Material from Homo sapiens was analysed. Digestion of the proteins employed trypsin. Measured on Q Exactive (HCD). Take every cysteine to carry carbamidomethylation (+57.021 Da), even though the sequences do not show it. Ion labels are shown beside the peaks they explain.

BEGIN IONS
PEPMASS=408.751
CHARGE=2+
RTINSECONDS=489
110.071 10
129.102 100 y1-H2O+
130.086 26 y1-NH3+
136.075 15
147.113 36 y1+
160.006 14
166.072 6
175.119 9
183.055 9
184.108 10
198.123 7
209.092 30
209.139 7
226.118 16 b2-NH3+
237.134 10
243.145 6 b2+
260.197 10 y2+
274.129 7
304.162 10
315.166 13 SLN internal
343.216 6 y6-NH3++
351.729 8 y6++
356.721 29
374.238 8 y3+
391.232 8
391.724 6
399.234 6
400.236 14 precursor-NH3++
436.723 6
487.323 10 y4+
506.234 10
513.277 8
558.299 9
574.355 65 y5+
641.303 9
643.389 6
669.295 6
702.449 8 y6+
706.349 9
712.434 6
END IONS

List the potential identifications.
1) NKSLNLK: confident

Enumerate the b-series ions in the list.
b2.

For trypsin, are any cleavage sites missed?
1 left uncut: after K2.

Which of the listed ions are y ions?
y1, y2, y3, y4, y5 and y6.